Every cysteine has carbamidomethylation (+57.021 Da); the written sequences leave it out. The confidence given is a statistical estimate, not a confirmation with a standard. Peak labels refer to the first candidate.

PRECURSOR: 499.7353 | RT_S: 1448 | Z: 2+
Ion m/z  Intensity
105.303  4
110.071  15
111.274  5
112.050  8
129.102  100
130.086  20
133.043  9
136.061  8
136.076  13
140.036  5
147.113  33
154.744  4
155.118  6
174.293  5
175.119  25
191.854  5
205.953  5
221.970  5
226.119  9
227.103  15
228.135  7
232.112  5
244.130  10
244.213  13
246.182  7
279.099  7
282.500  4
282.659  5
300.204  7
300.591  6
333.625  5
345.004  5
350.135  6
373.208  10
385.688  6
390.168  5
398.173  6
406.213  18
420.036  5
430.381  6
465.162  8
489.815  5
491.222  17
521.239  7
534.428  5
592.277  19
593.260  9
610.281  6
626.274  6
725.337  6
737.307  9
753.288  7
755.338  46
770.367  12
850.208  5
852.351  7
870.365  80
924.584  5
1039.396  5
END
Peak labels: {"y1-H2O": 129.10, "y1-NH3": 130.09, "imm C(cam)": 133.04, "imm Y": 136.08, "y1": 147.11, "b2-H2O": 226.12, "b2-NH3": 227.10, "b2": 244.13, "y2": 246.18, "DY internal": 279.10, "DYA internal": 350.14, "b3-NH3": 390.17, "y3": 406.21, "DYAD internal": 465.16, "precursor-NH3++": 491.22, "y4": 521.24, "y5": 592.28, "b5": 593.26, "b6": 753.29, "y6": 755.34, "b7": 852.35, "y7": 870.37}
Best candidate: KDYADCVK, 0.99
Molecular formula: C42H67N11O15S | Calculated mass: 997.4539 Da | Share of listed intensity explained: 64% | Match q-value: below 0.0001 | Source protein: Unconventional myosin IB (EHI_110810, C4LUC7) | Species: Entamoeba histolytica | Observed mass: 997.456 Da

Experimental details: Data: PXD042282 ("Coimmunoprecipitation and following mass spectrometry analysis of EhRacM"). Taxonomy: Entamoeba histolytica HM-1:IMSS. Recorded for this sample: strain: HM-1:IMSS; material: trophozoites; genotype: empty vector (pEhEx-HA mock); treatment: DSP crosslinking; medium: BIS medium; extract: anti-HA co-immunoprecipitation eluate. Digestion was done with trypsin. The instrument used was Orbitrap Fusion Lumos.